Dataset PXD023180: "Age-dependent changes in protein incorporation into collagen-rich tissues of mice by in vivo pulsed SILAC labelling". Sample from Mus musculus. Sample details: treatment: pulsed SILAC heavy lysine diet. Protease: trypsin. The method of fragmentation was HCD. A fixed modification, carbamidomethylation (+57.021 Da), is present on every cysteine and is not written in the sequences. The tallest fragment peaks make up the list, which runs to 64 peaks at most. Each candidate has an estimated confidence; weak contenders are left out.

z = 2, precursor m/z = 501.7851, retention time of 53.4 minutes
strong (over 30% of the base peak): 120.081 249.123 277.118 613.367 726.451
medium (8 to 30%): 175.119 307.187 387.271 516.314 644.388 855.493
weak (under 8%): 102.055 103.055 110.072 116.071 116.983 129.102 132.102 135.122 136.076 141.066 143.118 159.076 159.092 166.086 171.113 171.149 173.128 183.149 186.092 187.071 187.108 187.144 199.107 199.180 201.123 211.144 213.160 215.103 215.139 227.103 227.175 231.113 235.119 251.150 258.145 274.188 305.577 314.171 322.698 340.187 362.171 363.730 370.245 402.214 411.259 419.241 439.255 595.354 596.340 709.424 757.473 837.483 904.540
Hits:
1) FELPELVR: 0.99
Chemical formula: C47H75N11O13 | Theoretical neutral mass: 1001.5546 Da | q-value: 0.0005 | Measured neutral mass: 1001.556 Da | Residues whose order the peaks leave open: none
Peak annotations: immonium E = 102.055; immonium F = 120.081; y1 = 175.119; internal LP-CO = 183.149; internal PE-CO = 199.107; internal LP = 211.144; internal LV = 213.160; internal PE = 227.103; a2 = 249.123; y2 = 274.188; b2 = 277.118; y5++ = 307.187; internal ELP = 340.187; y6++ = 363.730; y3-NH3 = 370.245; y3 = 387.271; y7-H2O++ = 419.241; internal PELV = 439.255; y4 = 516.314; y5-H2O = 595.354; y5-NH3 = 596.340; y5 = 613.367; y6-NH3 = 709.424; y6 = 726.451; y7-H2O = 837.483; y7 = 855.493